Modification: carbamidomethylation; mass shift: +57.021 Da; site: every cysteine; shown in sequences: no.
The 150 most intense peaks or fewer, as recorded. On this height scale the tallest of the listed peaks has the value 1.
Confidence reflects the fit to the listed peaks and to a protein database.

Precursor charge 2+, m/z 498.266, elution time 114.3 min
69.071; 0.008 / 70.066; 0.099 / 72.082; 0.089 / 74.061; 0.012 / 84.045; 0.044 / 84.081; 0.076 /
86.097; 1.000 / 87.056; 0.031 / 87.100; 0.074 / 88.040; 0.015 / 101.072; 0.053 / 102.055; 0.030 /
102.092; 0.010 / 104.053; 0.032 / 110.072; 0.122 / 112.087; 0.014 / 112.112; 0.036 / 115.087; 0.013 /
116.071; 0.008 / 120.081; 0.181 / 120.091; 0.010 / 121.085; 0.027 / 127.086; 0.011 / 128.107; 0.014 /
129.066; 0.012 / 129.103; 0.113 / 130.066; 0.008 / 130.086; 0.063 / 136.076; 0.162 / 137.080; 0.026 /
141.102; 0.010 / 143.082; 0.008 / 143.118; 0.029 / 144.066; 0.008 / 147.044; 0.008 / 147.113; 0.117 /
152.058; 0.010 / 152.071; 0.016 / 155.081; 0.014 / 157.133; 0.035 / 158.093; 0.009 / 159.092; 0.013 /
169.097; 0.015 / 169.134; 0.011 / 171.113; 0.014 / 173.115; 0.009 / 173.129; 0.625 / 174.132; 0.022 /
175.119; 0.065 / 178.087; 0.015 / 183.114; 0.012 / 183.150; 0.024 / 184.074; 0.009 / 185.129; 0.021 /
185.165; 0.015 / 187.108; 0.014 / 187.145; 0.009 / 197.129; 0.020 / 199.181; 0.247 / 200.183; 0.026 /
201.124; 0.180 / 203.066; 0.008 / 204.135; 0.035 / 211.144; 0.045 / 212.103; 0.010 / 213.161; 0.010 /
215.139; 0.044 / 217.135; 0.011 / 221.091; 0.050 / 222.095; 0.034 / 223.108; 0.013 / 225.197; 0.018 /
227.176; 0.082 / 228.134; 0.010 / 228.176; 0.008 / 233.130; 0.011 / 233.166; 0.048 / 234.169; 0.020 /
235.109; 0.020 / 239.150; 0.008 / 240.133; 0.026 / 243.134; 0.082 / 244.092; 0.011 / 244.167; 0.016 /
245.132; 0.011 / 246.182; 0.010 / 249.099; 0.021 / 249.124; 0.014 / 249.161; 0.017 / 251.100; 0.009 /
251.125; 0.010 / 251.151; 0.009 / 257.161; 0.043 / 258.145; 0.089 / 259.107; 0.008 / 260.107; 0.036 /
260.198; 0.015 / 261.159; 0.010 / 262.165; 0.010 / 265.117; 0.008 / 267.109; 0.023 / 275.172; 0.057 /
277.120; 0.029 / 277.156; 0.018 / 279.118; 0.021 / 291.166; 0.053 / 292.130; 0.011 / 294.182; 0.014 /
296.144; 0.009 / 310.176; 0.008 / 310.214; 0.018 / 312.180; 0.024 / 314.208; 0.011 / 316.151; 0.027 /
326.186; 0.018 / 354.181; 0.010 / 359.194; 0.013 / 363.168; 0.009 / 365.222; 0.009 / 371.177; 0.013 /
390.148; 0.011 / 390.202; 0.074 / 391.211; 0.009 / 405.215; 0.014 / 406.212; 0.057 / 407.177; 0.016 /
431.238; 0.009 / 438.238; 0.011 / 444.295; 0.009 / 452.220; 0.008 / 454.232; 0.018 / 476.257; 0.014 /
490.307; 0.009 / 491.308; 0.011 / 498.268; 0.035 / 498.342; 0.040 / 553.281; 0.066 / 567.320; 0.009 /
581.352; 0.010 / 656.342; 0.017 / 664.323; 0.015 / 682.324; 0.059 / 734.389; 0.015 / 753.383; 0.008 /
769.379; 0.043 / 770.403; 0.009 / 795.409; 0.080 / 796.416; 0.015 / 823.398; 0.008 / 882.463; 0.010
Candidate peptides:
#1 SLLEFMQK | 99%
PTMs: none; Calculated monoisotopic mass: 994.5158 Da; Matched intensity: 63%; Bond coverage: 6 of 7; Protein: RNA helicase (sacy-1, Q9N5K1); Protein's organism: Caenorhabditis elegans; Measured neutral mass: 994.517 Da; Stretches of unproven order: S1-L2
Explained peaks: Imm-E-H2O 84.045; Imm-K-NH3 84.081; Imm-L/I 86.097; Imm-L/I iso1 87.100; Imm-Q 101.072; Imm-E 102.055; Imm-M 104.053; Imm-F 120.081; Imm-F iso1 121.085; y1-H2O 129.103; y1-NH3 130.086; y1 147.113; a2 173.129; a2 iso1 174.132; b2-H2O 183.114; int. LL-CO 199.181; int. LL-CO iso1 200.183; b2 201.124; int. LE-CO 215.139; int. LL 227.176; int. LE 243.134; int. EF-CO 249.124; y2-H2O 257.161; y2-NH3 258.145; int. EF-H2O 259.107; int. MQ 260.107; y2 275.172; int. EF 277.120; int. FM 279.118; b3 314.208; int. LEF 390.202; y3 406.212; int. FMQ 407.177; precursor^2 498.268; y4 553.281; y5 682.324; y6 795.409; y6 iso1 796.416

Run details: The study covers Caenorhabditis elegans and Homo sapiens. Digestion of the proteins employed trypsin. Instrument and fragmentation method: Q Exactive HF, HCD.